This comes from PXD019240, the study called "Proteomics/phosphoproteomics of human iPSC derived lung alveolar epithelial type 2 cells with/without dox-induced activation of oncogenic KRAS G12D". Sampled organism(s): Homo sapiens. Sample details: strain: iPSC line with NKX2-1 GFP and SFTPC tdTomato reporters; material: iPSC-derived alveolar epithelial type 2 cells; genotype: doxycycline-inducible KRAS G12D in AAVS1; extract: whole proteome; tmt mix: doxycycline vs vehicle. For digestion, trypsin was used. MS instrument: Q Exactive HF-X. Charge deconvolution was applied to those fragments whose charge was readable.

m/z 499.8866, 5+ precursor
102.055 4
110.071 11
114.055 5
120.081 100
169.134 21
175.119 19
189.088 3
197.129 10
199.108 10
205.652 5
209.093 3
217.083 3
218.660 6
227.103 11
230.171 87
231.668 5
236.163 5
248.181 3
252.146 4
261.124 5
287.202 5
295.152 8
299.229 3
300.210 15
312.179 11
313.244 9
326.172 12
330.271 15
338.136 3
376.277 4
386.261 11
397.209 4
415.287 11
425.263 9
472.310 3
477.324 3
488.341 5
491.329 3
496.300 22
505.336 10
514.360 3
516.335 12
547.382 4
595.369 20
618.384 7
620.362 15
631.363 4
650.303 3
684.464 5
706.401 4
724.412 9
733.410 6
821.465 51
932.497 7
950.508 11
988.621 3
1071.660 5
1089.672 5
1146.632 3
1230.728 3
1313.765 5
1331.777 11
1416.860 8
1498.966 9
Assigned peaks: 175.119 -> y1; 312.179 -> y2; 425.263 -> y3; 496.300 -> y4; 595.369 -> y5; 724.412 -> y6; 821.465 -> y7; 950.508 -> y8; 1146.632 -> y10; 114.055 -> b1; 261.124 -> b2; 618.384 -> b3; 733.410 -> b4; 295.152 -> y2-NH3; 706.401 -> y6-H2O; 932.497 -> y8-H2O; 1230.728 -> b7-H2O; 1331.777 -> b8-H2O; 169.134 -> internal-PV-CO; 189.088 -> internal-DT-CO; 197.129 -> internal-PV; 199.108 -> internal-TP; 209.093 -> internal-EP-H2O; 217.083 -> internal-DT; 227.103 -> internal-EP; 326.172 -> internal-PVE; 397.209 -> internal-PEVA; 415.287 -> internal-GK(+229.16); 505.336 -> internal-FK(+229.16); 516.335 -> internal-TGK(+229.16); 620.362 -> internal-FK(+229.16)D; 631.363 -> internal-K(+229.16)DTG; 102.055 -> imm E; 110.071 -> imm H; 120.081 -> imm F; 230.171 -> cleaved tag
Proposed peptide: (+42.01)-AFK(+229.16)DTGK(+229.16)TPVEPEVAIHR [99%]
Modifications: acetylation on the N-terminus, a TMT 6/10/11-plex tag on K3 and a TMT 6/10/11-plex tag on K7
Elemental formula: C107[13C]8H185N27[15N]2O32
Share of listed intensity explained: 78%
Backbone bonds with an ion: 13 of 17
Order taken from the database: T5-T8, P9-V10